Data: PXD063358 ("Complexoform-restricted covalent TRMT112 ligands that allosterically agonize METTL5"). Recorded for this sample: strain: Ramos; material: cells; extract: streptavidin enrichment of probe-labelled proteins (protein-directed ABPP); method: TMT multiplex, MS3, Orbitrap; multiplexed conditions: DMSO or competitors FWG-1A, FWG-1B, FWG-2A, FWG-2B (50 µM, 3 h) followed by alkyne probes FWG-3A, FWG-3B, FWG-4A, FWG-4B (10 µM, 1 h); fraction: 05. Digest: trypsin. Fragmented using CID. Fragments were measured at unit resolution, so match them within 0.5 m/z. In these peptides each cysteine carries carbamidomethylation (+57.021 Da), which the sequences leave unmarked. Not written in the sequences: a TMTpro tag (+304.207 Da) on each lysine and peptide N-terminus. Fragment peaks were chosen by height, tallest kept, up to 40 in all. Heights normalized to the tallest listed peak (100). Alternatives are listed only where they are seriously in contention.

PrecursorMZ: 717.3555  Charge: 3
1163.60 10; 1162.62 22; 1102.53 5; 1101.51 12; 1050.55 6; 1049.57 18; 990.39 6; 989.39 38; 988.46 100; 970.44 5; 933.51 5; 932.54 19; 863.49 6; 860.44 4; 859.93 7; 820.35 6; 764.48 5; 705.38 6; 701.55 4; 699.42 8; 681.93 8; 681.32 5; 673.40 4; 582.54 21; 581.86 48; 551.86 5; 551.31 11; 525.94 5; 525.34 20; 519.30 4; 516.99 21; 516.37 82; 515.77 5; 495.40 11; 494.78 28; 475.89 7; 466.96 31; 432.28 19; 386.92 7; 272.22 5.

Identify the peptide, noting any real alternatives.
1. LADCVSVLPADGESCPR, probability 0.99

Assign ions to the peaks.
y2 = 272.22, y3 = 432.28, y9(2+) = 494.78, y4 = 519.30, b7(2+) = 525.34, y10(2+) = 551.31, b8(2+) = 581.86, y6 = 705.38, b4 = 764.48, y7 = 820.35, b14(2+) = 859.93, b5 = 863.49, b6-H2O = 932.54, b6-H2O+i = 933.51, y9-H2O = 970.44, y9 or b16(2+) = 988.46, b7 = 1049.57, b7+i = 1050.55, y10 = 1101.51, y10+i = 1102.53, b8 = 1162.62, b8+i = 1163.60

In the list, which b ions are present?
b4, b5, b7, b8 and b14.